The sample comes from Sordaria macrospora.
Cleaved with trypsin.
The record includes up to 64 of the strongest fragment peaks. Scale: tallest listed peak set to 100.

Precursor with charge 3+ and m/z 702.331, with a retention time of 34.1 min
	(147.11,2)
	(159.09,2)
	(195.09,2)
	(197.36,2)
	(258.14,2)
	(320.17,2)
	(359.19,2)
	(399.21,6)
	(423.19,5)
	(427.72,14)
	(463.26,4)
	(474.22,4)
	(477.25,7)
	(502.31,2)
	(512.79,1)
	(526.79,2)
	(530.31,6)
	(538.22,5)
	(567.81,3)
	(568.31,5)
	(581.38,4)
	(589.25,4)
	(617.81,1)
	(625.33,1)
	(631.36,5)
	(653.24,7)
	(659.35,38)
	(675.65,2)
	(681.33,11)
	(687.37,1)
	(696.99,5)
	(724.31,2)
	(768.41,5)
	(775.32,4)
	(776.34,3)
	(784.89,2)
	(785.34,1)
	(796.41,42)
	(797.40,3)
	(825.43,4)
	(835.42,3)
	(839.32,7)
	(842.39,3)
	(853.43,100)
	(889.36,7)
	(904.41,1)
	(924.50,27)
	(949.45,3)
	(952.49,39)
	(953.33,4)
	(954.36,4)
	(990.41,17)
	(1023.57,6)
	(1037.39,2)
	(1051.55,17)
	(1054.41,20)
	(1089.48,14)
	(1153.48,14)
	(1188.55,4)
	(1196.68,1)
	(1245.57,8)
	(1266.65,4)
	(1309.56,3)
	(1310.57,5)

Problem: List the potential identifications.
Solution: RYPIEHGVVTNWDDM[+15.9949]EK [near certain]

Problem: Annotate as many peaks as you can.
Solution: 853.43 b7; 796.41 b6; 952.49 b8; 659.35 b5; 924.50 a8; 1054.41 y8; 1051.55 b9; 990.41 y8-64; 1153.48 y9; 1089.48 y9-64; 1245.57 y11-64; 889.36 y7-64; 653.24 y5; 839.32 y6; 530.31 b4; 1023.57 a9; 399.21 b3-18; 423.19 y3; 631.36 a5; 538.22 y4; 768.41 a6; 1310.57 y11 isotope; 474.22 y4-64; 775.32 y6-64; 1266.65 b11; 1188.55 y10-64; 825.43 a7; 589.25 y5-64; 835.42 b7-18; 1309.56 y11; 567.81 b10-18^2; 195.09 int(HG); 320.17 b2; 502.31 a4; 147.11 y1; 359.19 y3-64; 258.14 y2-18; 159.09 Imm-W; 1037.39 y8-17; 625.33 b11-17^2

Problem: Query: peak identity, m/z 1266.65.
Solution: The m/z 1266.65 peak is b11, meaning the first 11 residues (RYPIEHGVVTN), charge 1+.

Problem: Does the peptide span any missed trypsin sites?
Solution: 1 altogether: after R1.